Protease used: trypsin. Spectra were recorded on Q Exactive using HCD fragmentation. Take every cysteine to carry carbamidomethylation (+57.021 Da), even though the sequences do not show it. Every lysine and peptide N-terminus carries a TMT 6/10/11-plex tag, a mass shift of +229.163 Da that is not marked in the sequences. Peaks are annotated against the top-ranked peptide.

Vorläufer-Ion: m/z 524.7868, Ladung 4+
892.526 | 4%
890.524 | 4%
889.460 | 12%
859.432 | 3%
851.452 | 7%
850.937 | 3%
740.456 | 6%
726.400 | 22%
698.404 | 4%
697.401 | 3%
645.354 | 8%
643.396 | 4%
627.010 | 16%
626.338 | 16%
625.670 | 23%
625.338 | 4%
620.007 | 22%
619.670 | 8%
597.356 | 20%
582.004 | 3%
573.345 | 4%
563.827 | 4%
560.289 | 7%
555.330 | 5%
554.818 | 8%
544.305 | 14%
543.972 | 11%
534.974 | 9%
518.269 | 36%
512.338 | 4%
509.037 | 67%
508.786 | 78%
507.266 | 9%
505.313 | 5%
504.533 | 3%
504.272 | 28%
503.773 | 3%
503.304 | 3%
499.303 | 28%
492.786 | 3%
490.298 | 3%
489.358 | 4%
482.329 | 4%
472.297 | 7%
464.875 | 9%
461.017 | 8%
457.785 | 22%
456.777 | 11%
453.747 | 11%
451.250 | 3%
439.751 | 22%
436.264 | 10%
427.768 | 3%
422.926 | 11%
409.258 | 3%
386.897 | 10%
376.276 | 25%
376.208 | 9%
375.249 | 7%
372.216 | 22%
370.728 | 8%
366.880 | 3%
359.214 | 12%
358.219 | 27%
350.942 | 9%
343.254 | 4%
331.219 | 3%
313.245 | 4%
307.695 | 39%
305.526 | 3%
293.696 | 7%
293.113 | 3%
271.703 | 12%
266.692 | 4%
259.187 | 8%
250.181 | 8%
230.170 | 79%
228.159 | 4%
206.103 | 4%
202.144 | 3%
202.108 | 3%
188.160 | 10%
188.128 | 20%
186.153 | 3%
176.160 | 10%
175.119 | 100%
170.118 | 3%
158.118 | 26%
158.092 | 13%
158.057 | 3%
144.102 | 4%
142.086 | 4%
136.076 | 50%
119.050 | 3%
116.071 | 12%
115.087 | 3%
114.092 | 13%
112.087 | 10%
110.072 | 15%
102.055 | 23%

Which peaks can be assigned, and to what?
| m/z | ion |
|---|---|
| 175.119 | y1 +R |
| 409.258 | y5++ |
| 457.785 | y6++ +P |
| 305.526 | y6+++ |
| 343.254 | b1 +I |
| 250.181 | b2++ +R |
| 307.695 | b3++ +D |
| 372.216 | b4++ +Q[+0.9840] |
| 453.747 | b5++ +Y |
| 518.269 | b6++ +E |
| 158.092 | y1-NH3 |
| 482.329 | b2-NH3 |
| 597.356 | b3-NH3 |
| 726.400 | b4-NH3 |
| 889.460 | b5-NH3 |
| 508.786 | prec-CH4SO++++ |
| 512.338 | PGK internal |
| 643.396 | GKLD internal |
| 102.055 | E immonium |
| 112.087 | R-NH3 immonium |
| 136.076 | Y immonium |
| 230.170 | cleaved tag |
| 509.037 | prec-CH4SO++++ M+1 |

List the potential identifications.
IRDQ[+0.9840]YEM[+15.9949]PGKLDR
How sure: fairly confident, 95%
Next best: none